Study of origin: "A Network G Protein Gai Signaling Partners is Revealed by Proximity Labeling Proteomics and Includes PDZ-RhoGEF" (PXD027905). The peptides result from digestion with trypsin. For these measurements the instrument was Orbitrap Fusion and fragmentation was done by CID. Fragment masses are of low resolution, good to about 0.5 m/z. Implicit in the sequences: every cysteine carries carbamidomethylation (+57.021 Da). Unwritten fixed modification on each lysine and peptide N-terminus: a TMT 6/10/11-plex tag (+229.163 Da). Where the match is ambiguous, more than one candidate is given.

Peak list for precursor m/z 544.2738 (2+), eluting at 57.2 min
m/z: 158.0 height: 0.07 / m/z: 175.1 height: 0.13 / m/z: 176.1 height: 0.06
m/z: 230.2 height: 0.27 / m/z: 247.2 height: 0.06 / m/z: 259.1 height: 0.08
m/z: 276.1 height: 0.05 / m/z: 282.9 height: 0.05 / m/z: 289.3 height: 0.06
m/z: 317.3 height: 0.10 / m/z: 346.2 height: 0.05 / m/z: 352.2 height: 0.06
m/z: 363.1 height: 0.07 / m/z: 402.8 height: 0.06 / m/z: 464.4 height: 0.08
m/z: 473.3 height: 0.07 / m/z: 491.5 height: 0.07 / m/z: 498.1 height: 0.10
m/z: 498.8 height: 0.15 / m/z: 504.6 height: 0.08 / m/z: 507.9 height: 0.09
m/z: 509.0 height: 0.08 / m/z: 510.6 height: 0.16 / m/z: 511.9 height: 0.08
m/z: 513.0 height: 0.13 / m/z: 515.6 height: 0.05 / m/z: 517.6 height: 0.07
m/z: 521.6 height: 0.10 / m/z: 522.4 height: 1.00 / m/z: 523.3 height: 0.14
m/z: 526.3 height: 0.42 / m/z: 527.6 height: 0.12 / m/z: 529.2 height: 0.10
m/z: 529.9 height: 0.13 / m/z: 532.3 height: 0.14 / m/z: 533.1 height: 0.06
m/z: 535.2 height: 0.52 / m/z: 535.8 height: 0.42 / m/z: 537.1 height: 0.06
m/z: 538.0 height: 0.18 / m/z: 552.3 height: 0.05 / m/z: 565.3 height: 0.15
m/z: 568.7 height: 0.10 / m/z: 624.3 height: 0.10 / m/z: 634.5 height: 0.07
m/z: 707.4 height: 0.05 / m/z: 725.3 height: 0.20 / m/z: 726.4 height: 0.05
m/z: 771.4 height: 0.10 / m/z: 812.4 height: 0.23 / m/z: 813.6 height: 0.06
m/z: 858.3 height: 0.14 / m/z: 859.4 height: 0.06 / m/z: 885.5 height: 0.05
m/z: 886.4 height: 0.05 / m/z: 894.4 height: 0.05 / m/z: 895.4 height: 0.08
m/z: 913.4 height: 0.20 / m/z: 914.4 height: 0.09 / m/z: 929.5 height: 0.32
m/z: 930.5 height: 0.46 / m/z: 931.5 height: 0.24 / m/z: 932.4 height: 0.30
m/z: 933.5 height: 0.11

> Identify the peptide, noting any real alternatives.
SFTCSTR
Estimated confidence: 0.99

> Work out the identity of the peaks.
158.0,y1-NH3
175.1,y1
259.1,y2-NH3
276.1,y2
289.3,a1
317.3,b1
346.2,y3-NH3
363.1,y3
464.4,b2
535.2,precursor-H2O^2
565.3,b3
624.3,y5
707.4,b4-H2O
725.3,b4
726.4,b4 iso1
771.4,y6
812.4,b5
813.6,b5 iso1
885.5,a6
895.4,b6-H2O
913.4,b6
914.4,b6 iso1

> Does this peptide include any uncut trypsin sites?
No, none.

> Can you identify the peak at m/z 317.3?
Identity of m/z 317.3: b1 - the first residue (S), charge 1+.

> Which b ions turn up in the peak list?
b1, b2, b3, b4, b5 and b6.

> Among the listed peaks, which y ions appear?
y1, y2, y3, y5 and y6.